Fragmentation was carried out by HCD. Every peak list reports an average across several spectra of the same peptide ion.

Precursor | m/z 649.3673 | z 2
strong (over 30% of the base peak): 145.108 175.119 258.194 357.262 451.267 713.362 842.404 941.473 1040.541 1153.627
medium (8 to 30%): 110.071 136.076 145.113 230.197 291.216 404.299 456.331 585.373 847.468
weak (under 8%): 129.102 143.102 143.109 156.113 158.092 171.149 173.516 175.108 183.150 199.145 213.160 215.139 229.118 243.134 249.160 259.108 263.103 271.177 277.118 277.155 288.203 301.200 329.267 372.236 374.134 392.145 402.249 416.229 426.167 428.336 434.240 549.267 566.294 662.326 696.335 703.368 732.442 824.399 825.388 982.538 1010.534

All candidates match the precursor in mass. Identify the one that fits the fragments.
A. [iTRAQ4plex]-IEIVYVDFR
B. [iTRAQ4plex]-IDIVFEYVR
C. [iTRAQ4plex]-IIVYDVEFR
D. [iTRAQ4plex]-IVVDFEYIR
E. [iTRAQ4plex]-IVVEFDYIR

E = [iTRAQ4plex]-IVVEFDYIR.

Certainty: very strong
Peak identities: 136.076 Imm-Y; 145.108 intact tag; 158.092 y1-NH3; 171.149 internal-VV-CO; 175.119 y1; 199.145 internal-VV; 229.118 internal-VE; 230.197 a1; 249.160 internal-YI-CO; 258.194 b1; 259.108 internal-EF-H2O; 263.103 internal-FD; 271.177 y2-NH3; 277.118 internal-EF; 277.155 internal-YI; 288.203 y2; 329.267 a2; 357.262 b2; 374.134 internal-EFD-H2O; 392.145 internal-EFD; 426.167 internal-FDY; 428.336 a3; 434.240 y3-NH3; 451.267 y3; 456.331 b3; 549.267 y4-NH3; 566.294 y4; 585.373 b4; 696.335 y5-NH3; 713.362 y5; 732.442 b5; 824.399 y6-H2O; 842.404 y6; 847.468 b6; 941.473 y7; 982.538 a7; 1010.534 b7; 1040.541 y8